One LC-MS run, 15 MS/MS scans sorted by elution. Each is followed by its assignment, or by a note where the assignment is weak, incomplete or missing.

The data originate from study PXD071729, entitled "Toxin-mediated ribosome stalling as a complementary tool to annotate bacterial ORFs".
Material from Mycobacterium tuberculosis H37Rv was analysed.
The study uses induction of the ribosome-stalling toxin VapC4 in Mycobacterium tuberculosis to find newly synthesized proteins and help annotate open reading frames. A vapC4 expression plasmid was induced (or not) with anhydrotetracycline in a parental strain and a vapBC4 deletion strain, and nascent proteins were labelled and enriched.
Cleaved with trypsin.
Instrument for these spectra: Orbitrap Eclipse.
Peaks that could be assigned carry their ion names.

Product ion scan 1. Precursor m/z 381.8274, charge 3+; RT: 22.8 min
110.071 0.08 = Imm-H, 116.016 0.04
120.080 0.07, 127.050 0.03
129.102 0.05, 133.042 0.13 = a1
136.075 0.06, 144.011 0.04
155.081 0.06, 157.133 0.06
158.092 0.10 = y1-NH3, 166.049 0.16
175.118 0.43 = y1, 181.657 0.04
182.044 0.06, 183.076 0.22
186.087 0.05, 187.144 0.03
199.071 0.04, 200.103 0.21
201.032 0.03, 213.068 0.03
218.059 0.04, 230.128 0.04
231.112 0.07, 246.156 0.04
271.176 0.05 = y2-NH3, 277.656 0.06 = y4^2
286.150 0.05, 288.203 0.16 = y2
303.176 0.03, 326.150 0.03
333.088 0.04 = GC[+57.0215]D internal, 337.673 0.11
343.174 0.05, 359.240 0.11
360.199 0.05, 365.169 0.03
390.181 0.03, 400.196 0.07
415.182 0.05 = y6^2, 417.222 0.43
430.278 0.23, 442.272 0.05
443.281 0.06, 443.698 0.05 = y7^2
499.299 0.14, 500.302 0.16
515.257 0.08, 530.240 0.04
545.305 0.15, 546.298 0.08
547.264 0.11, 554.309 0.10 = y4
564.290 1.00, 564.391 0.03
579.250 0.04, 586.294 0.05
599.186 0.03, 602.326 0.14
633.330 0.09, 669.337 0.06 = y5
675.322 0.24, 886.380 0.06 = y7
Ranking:
- C[+57.0215]PGC[+57.0215]DHEIR 99%
Monoisotopic mass: 1142.4597 Da; Precursor error: +0.6 ppm; Neutral mass: 1142.460 Da

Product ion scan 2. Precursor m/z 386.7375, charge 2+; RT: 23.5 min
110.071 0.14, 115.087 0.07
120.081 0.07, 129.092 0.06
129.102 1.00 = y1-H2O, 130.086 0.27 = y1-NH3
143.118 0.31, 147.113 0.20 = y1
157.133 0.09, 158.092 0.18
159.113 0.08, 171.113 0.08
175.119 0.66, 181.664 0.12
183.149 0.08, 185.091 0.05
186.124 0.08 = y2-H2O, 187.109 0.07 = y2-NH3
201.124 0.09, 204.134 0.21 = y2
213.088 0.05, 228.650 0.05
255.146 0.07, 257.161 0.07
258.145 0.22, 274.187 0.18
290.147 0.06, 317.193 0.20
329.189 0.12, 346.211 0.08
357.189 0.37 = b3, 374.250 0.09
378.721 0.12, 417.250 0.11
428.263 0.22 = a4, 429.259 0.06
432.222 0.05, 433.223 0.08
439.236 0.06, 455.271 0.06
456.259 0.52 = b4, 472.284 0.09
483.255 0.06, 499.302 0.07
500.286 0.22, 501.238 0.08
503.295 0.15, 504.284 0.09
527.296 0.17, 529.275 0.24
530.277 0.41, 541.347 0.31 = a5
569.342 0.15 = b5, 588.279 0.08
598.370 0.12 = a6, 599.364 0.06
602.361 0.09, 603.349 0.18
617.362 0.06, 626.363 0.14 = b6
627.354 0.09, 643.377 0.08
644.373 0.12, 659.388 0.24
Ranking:
- RAEVLGK 90%
Monoisotopic mass: 771.4603 Da; Precursor error: +0.2 ppm; Neutral mass: 771.460 Da
Looks chimeric with: AVSVAAQK (2+, m/z 387.23): b2 171.113, b3 258.145, y3 346.211, y4 417.250, y6 603.349

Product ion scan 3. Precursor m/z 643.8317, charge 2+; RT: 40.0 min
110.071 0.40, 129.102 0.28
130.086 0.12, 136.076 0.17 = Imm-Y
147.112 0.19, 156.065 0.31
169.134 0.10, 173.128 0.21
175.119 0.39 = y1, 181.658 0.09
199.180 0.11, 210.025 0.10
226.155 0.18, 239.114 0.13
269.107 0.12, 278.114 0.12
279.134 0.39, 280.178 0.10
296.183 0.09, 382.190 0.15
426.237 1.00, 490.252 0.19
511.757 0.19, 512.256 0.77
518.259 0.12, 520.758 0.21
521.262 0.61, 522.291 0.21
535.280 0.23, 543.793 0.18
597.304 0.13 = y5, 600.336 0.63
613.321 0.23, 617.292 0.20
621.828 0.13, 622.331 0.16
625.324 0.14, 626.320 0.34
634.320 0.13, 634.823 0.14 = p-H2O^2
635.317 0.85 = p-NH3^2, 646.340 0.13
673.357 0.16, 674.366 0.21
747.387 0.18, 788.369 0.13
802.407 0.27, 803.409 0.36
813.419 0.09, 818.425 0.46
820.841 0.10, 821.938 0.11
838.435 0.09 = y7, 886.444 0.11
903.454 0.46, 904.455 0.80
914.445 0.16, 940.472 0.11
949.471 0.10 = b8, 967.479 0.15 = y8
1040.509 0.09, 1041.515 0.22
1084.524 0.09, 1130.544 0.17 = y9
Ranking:
- RYEQIASTYR 90%
Monoisotopic mass: 1285.6415 Da; Precursor error: +5.7 ppm; Neutral mass: 1285.649 Da
Looks chimeric with: LMHTEGEIAGAR (2+, m/z 642.82): b3 382.190, y7 673.357, y8 802.407, y9 903.454, y10 1040.509

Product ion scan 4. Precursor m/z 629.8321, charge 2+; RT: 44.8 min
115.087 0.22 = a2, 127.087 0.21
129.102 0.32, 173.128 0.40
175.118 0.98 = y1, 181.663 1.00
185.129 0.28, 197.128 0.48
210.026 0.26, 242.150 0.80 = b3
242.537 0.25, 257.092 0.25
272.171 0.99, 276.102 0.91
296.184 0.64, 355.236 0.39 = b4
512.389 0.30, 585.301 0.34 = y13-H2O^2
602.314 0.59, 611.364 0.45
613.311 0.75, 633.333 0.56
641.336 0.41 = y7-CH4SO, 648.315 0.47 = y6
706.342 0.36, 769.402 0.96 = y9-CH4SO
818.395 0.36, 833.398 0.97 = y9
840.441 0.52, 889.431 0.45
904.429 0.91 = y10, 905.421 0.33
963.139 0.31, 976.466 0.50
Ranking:
- AAVLAGAGPAAM[+15.9949]SR 90%
Monoisotopic mass: 1257.6500 Da; Precursor error: -0.2 ppm; Neutral mass: 1257.650 Da

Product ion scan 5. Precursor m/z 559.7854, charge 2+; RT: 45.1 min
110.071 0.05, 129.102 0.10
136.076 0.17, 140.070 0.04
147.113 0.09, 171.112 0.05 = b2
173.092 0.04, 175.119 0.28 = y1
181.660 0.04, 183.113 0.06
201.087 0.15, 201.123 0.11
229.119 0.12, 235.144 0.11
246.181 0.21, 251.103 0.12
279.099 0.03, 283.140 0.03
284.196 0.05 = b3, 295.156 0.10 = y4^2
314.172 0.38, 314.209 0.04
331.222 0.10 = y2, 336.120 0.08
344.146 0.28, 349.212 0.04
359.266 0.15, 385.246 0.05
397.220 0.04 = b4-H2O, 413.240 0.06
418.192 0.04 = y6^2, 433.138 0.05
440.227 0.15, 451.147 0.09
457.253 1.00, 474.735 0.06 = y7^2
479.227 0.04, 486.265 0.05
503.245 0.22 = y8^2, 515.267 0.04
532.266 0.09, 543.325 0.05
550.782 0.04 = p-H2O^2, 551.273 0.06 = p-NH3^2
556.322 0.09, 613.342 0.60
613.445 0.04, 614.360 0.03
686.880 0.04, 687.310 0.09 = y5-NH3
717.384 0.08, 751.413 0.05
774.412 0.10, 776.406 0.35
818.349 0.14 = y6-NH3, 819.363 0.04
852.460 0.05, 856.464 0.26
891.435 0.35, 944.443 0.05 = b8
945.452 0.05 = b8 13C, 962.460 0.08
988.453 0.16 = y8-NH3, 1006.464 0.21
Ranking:
- IGIMDEERR 99%
Monoisotopic mass: 1117.5550 Da; Precursor error: +1.1 ppm; Neutral mass: 1117.556 Da
Looks chimeric with: LDDYGVPANR (2+, m/z 560.28): b2 229.119, b3 344.146, y4 457.253, y5 556.322, y6 613.342, y7 776.406, y8 891.435, y9 1006.464

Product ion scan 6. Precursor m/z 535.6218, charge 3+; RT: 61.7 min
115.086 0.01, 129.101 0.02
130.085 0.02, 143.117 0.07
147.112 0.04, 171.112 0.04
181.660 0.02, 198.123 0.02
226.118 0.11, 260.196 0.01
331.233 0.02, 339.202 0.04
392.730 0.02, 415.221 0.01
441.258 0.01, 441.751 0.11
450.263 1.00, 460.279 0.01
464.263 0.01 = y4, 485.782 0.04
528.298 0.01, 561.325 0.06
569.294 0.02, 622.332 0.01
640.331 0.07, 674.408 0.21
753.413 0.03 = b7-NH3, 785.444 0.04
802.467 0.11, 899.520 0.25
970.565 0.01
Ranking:
- RGQLTITDQQAFAR 60%
- other 40%
Neutral mass: 1603.844 Da
Looks chimeric with: VAPQLTEAIK (2+, m/z 535.32): y1 147.112, b2 171.112, y2 260.196, y3 331.233, y4 460.279, y5 561.325, y6 674.408, y7 802.467, y8 899.520

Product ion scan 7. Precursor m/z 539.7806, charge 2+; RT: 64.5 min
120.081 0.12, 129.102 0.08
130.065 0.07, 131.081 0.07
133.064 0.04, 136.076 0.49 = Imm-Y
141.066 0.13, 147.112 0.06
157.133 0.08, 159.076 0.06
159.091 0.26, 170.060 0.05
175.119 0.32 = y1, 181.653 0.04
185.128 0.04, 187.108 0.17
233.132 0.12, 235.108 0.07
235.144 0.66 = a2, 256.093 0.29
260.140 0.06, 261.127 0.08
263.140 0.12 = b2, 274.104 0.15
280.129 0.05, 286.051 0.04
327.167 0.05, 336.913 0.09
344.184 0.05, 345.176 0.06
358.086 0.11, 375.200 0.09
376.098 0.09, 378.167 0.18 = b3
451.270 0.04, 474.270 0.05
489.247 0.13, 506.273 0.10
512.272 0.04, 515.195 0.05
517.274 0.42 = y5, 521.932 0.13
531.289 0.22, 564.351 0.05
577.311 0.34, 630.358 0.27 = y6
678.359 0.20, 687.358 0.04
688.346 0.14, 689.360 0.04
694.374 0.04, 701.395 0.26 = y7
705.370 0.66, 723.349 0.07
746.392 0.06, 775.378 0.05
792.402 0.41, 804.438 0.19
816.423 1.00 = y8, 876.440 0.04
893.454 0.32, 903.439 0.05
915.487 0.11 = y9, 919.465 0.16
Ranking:
- YVDALGGIDR 99%
Monoisotopic mass: 1077.5455 Da; Precursor error: +1.1 ppm; Neutral mass: 1077.547 Da
Looks chimeric with: WTNFGVAER (2+, m/z 540.27): y3 375.200, y4 474.270, y5 531.289, y6 678.359, y7 792.402, y8 893.454

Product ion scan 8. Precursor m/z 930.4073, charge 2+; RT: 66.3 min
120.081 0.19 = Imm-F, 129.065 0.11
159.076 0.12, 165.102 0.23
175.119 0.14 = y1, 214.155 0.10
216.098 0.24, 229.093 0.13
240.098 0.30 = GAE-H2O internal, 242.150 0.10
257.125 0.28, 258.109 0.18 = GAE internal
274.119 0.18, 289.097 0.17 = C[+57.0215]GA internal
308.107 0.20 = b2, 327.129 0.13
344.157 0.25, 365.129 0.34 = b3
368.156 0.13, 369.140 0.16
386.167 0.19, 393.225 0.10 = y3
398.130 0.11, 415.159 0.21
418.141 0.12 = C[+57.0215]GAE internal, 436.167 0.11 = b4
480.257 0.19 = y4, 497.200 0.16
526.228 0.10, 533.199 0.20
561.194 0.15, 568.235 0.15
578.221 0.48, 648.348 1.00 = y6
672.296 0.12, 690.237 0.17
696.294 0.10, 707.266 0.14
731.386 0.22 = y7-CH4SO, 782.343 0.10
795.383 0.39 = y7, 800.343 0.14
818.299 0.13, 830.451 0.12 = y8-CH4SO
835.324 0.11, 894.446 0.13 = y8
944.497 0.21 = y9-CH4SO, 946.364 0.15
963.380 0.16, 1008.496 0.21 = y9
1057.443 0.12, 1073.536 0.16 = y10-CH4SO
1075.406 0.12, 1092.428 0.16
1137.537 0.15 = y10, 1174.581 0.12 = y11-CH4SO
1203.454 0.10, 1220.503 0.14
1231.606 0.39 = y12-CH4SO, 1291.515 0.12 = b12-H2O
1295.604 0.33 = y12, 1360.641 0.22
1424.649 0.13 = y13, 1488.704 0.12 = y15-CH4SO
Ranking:
- FC[+57.0215]GAEGTENVM[+15.9949]PASAFR 99%
Monoisotopic mass: 1858.7978 Da; Precursor error: +1.2 ppm; Neutral mass: 1858.800 Da

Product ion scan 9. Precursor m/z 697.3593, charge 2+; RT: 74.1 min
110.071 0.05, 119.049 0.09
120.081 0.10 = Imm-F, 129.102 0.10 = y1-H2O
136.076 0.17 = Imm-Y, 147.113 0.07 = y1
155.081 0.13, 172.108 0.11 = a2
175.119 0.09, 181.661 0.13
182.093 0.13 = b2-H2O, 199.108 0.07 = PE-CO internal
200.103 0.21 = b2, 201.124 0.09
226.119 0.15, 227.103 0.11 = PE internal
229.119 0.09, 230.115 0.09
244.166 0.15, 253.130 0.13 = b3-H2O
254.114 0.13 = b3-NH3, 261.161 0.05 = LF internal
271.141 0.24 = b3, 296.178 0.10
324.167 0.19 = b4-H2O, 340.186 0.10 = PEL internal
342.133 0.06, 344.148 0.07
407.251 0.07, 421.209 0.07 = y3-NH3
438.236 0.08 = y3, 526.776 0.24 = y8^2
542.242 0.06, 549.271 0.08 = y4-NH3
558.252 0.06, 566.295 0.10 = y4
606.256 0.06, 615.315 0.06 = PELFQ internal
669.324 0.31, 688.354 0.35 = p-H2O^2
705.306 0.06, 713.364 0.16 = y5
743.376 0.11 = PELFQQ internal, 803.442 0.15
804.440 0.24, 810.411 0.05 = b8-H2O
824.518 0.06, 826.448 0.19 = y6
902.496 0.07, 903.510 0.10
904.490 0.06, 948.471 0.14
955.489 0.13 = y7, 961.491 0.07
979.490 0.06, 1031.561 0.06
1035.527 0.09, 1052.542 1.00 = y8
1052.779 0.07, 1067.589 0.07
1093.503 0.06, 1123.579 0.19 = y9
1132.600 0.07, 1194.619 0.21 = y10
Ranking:
- QAAAPELFQQYK 99%
Monoisotopic mass: 1392.7038 Da; Precursor error: +0.2 ppm; Neutral mass: 1392.704 Da

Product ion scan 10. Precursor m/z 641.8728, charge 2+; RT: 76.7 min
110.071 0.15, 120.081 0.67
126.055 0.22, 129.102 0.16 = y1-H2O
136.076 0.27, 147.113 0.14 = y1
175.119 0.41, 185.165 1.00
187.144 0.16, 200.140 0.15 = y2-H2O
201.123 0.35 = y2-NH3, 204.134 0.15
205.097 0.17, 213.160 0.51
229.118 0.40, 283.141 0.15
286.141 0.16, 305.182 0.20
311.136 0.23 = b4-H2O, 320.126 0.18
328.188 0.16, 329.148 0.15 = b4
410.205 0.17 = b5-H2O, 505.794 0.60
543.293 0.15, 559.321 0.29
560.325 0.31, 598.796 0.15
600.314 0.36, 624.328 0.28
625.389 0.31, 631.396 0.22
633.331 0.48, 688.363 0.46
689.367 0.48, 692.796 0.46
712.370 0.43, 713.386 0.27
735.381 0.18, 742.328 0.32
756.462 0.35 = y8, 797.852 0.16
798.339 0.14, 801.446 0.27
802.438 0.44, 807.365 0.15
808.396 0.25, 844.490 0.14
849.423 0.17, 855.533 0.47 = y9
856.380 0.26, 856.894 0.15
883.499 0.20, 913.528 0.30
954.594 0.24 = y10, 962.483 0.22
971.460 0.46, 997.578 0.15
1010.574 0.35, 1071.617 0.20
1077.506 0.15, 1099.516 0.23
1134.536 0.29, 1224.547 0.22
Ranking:
- EAGAVVIPSIGAAK 90%
Monoisotopic mass: 1281.7293 Da; Precursor error: +1.4 ppm; Neutral mass: 1281.731 Da
Looks chimeric with: FGDC[+57.0215]LEGDLVR (2+, m/z 640.80): y1 175.119, b2 205.097, b3 320.126, y5 559.321, y6 688.363, y7 801.446

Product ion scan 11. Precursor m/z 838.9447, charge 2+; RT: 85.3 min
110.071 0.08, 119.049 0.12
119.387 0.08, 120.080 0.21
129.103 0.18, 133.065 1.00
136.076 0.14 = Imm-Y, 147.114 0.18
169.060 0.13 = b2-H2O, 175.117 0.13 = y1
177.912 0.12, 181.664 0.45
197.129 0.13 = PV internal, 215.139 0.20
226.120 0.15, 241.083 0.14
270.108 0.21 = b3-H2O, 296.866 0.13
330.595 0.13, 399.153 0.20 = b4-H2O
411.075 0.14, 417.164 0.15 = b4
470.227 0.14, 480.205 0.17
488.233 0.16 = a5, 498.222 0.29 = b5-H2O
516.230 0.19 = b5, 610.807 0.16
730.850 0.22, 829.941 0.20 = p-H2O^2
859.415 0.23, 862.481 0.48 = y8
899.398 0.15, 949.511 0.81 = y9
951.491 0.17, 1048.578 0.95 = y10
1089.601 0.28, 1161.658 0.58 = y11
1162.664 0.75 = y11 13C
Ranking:
- EGTEVIVSPVTVYGAR 90%
Monoisotopic mass: 1675.8781 Da; Precursor error: -1.9 ppm; Neutral mass: 1675.875 Da

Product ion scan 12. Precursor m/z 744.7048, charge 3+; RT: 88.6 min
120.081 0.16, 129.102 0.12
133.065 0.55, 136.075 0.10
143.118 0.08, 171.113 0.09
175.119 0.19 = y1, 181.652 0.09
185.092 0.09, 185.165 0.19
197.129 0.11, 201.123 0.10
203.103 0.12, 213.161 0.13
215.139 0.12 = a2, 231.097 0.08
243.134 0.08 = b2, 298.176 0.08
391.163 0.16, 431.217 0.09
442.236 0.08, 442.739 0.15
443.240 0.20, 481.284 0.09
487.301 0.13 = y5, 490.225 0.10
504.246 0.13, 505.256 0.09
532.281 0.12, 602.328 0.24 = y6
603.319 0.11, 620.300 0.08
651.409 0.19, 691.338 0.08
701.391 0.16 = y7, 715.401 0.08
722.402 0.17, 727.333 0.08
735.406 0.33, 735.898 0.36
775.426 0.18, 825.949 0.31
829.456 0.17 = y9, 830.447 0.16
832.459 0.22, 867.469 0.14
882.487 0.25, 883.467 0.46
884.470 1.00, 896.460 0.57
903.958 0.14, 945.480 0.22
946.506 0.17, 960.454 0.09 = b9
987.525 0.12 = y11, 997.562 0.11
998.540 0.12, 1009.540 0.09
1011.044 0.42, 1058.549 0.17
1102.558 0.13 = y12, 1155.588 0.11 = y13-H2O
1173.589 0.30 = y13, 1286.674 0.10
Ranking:
- ELASAC[+57.0215]SQLVADTGGAVDAAAVR 90%
Monoisotopic mass: 2231.0852 Da; Precursor error: +3.3 ppm; Neutral mass: 2231.093 Da

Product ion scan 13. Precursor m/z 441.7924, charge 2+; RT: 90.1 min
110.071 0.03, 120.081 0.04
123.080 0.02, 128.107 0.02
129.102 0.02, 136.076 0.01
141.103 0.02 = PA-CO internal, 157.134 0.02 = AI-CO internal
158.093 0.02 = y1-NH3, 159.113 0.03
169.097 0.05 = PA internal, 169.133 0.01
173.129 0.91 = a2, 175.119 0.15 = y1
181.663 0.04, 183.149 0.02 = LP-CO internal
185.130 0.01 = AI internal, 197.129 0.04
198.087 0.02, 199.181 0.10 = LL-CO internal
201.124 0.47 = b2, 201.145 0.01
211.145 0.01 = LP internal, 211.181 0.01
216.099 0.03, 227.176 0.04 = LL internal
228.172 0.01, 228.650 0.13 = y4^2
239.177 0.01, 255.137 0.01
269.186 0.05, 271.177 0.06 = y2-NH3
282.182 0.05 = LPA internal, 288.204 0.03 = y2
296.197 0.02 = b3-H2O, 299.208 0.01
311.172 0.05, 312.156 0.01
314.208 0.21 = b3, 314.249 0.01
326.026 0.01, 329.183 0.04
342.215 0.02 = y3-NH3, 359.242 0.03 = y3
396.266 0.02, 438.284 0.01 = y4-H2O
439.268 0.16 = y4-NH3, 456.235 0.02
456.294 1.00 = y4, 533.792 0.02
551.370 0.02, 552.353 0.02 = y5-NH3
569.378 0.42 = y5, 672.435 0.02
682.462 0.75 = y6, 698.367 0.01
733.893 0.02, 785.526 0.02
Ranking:
- SLLLPAIR 99%
Monoisotopic mass: 881.5698 Da; Precursor error: +0.5 ppm; Neutral mass: 881.570 Da

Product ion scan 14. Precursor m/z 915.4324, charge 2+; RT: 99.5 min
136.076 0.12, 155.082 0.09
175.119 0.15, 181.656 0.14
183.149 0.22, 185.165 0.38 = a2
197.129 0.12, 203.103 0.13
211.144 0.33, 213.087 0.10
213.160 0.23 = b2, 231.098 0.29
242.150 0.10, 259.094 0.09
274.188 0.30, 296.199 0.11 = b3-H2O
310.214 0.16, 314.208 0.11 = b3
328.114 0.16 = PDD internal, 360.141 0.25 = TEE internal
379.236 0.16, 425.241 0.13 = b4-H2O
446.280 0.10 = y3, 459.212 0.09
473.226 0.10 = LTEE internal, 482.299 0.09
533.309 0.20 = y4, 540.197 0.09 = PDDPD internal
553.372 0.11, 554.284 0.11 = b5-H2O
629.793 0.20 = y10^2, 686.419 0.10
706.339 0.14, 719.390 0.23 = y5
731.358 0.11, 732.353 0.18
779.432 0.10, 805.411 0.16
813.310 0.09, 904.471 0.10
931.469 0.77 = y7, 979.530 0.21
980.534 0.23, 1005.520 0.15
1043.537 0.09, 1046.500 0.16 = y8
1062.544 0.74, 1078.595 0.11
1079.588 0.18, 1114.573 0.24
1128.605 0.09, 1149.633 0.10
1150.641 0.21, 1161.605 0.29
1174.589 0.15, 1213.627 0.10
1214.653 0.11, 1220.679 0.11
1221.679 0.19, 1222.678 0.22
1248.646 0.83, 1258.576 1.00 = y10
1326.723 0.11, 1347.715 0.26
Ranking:
- VLTEEPDDPDWSWLK 99%
Monoisotopic mass: 1828.8519 Da; Precursor error: -0.9 ppm; Neutral mass: 1828.850 Da
Looks chimeric with: TGLPLVSVGTVVTSEDVR (2+, m/z 915.00): y1 175.119, y2 274.188, b5 482.299, y6 706.339, y7 805.411, y8 904.471, y9 1005.520, y10 1062.544, y12 1248.646, y13 1347.715

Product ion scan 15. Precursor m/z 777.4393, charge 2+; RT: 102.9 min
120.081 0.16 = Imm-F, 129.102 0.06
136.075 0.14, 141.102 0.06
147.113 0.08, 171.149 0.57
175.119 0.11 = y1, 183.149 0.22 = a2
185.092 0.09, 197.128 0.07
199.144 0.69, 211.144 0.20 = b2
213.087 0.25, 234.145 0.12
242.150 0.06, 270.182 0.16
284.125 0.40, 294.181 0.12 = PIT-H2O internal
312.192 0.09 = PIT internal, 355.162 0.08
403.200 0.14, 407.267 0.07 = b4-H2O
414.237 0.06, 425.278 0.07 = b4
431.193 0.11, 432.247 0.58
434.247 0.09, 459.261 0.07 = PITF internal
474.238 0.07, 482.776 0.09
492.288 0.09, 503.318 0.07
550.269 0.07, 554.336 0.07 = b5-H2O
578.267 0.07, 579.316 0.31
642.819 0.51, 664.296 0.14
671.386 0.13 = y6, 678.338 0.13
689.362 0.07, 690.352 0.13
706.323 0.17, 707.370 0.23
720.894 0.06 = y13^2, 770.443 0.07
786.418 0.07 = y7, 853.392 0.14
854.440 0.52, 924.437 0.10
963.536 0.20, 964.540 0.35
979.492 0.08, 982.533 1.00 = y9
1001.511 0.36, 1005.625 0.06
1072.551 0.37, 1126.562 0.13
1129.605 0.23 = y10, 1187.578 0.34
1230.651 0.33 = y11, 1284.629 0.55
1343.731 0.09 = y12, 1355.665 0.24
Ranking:
- LPITFPVDLGQTPR 99%
Monoisotopic mass: 1552.8613 Da; Precursor error: +1.7 ppm; Neutral mass: 1552.864 Da
Looks chimeric with: VVAPDAFFQFPTSK (2+, m/z 777.40): y1 147.113, b2 199.144, y2 234.145, b3 270.182, y4 432.247, y5 579.316, y6 707.370, y7 854.440, y8 1001.511, y9 1072.551, y10 1187.578, y11 1284.629, y12 1355.665